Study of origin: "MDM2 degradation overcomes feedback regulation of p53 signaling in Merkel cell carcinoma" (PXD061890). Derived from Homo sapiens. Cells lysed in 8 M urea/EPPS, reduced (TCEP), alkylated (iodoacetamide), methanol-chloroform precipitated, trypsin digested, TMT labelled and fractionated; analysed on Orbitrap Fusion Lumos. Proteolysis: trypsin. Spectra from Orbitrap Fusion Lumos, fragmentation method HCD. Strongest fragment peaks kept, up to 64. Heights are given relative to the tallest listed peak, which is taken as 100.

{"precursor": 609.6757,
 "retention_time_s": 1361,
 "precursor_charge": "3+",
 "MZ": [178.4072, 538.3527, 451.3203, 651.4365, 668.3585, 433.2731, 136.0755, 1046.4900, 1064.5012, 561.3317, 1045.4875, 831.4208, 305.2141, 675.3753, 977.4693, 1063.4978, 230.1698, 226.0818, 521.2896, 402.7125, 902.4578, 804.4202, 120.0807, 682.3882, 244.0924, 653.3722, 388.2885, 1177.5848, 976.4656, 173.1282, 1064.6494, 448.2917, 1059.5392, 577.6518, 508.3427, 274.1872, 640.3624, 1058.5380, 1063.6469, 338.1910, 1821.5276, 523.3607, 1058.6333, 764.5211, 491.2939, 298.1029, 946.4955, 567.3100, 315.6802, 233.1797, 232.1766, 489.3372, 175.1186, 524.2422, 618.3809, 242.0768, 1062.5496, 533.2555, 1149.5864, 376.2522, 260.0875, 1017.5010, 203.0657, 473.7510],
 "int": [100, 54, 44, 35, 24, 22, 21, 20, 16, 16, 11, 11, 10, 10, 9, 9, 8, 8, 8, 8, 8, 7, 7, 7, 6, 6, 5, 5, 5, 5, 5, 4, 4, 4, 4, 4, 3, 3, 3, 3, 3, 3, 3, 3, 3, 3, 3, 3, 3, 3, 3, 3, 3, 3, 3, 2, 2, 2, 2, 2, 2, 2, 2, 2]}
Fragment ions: 451.3203: y1+, 538.3527: y2+, 651.4365: y3+, 764.5211: y4+, 433.2731: b1+, 561.3317: b2+, 675.3753: b3+, 804.4202: b4+, 976.4656: b6+, 1063.4978: b7+, 1045.4875: b7-H2O+, 242.0768: internal GDS-H2O, 260.0875: internal GDS, 305.2141: intact tag
Sequences that fit:
1. [+304.2071]-QQNEGDSIISK[+304.2071] | 99%
PTMs: a TMTpro tag on the N-terminus and a TMTpro tag on K11
Chemical formula: C65[13C]14H133N17[15N]4O27
Monoisotopic mass: 1826.0031 Da
Precursor mass error: +1.2 ppm
Intensity explained: 38%
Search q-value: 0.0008
Source protein: Thyroid receptor-interacting protein 11 (TRIP11, Q15643)
Species: Homo sapiens
Neutral mass: 1826.005 Da
Order not shown by the fragments: G5-D6
Probably mixed in: [+304.2071]-SEFYANEAC[+57.0215]K[+304.2071] (3+), giving 521.2896: b2+, 668.3585: b3+, 682.3882: y3+, 831.4208: b4+, 902.4578: b5+